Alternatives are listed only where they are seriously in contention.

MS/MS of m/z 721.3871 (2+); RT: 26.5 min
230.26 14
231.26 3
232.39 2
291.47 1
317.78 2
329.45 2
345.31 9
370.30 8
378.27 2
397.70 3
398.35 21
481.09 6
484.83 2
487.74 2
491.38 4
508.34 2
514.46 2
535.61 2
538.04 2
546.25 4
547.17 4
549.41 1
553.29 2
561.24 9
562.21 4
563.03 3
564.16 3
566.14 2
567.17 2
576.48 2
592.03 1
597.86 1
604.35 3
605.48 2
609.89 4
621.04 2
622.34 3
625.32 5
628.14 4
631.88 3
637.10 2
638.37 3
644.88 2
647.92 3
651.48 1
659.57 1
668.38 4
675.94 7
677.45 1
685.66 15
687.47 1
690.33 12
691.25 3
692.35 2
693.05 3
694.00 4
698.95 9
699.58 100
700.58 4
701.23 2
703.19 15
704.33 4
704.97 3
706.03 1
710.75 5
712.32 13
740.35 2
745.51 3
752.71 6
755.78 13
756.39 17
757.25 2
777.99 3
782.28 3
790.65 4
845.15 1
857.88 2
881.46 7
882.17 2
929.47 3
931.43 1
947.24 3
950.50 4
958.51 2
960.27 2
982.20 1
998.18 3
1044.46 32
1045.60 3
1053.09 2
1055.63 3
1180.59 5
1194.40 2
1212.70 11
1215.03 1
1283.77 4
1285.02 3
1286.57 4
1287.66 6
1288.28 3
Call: (+229.16)-PAPPC(+57.02)ESLVSR
Confidence in the match: confident
Also possible: n/a
Mods: a TMT 6/10/11-plex tag on the N-terminus and carbamidomethylation on C5 | Monoisotopic mass: 1440.7598 Da | Intensity explained: 23% | Bonds covered: 4 of 10 | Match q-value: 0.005 | Protein match: Zinc finger ZZ-type and EF-hand domain-containing protein 1 (Zzef1, Q5SSH7) | Taxon: Mus musculus | Residues whose order the peaks leave open: P1-A2, P3-C5, S7-V9, S10-R11
Annotation:
1044.46: y9
398.35: b2
712.32: parent-H2O++
690.33: y6
561.24: y5
370.30: a2
881.46: b6
1180.59: b9
950.50: b7-H2O
562.21: y5 iso1
929.47: y8-H2O
1045.60: y9 iso1
691.25: y6 iso1

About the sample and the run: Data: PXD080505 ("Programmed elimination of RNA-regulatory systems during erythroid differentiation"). The study covers Homo sapiens and Mus musculus. Experimental condition: material: sorted blood reticulocytes; method: TMT multiplexed, SPS-MS3 with FAIMS; fraction: BPRP fraction 11. Cleavage enzyme: trypsin. Precursor fragmentation: CID. MS2 resolution: low (0.5 m/z tolerance).